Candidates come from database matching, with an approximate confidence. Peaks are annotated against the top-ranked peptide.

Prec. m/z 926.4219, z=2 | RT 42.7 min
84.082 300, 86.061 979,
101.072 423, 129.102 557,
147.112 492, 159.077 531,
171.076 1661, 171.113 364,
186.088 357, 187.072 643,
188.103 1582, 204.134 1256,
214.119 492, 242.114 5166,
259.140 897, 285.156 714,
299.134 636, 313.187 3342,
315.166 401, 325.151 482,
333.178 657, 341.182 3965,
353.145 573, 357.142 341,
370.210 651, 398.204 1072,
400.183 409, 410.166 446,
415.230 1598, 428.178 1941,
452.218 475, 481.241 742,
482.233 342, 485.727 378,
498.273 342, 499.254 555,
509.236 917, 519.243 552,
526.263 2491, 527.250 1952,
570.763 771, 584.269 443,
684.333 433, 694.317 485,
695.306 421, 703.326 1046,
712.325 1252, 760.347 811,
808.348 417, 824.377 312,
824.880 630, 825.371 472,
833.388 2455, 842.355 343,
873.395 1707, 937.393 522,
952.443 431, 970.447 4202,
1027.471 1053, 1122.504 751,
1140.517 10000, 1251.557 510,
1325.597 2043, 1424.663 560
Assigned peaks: y1 +K at 147.112 | y2 +G at 204.134 | y3 +E at 333.178 | y5 +GE at 519.243 | y7 +PS at 703.326 | y8 +G at 760.347 | y9 +P(ox) at 873.395 | y10 +P at 970.447 | y10++ at 485.727 | y11 +G at 1027.471 | y12 +P(ox) at 1140.517 | y12++ at 570.763 | y14 +GQ at 1325.597 | y15 +V at 1424.663 | y18++ +P(ox)GA at 833.388 | b2 +GE at 187.072 | b4 +P(ox)G at 357.142 | b5 +A at 428.178 | b6 +V at 527.250 | b7 +G at 584.269 | b8 +Q at 712.325 | b9 +P(ox) at 825.371 | y1-H2O at 129.102 | y3-H2O at 315.166 | y10-H2O at 952.443 | y12-H2O at 1122.504 | y13-NH3 at 1251.557 | y18-H2O++ at 824.377 | y18-NH3++ at 824.880 | b5-H2O at 410.166 | b6-H2O at 509.236 | b8-H2O at 694.317 | b8-NH3 at 695.306 | b9-NH3 at 808.348 | a2 at 159.077 | a5 at 400.183 | a6 at 499.254 | a8 at 684.333 | internal P(ox)G at 171.076 | internal AV at 171.113 | internal GQ at 186.088 | internal QP(ox)-CO at 214.119 | internal QP(ox) at 242.114 | internal VGQ at 285.156 | internal GQP(ox) at 299.134 | internal GPP(ox)G at 325.151 | internal P(ox)GAV at 341.182 | internal VGQP(ox) at 398.204 | internal P(ox)GAVGQ at 526.263 | imm. K-NH3 at 84.082 | imm. Q at 101.072
Peptide matches: {"GEP(ox)GAVGQP(ox)GPP(ox)GPSGEEGK": "75%"}

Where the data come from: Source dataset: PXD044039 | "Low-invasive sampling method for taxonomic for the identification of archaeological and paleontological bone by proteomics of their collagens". Recorded for this sample: material: bone. The protein sample was treated with trypsin for digestion. Note that the instrument was Q Exactive Plus.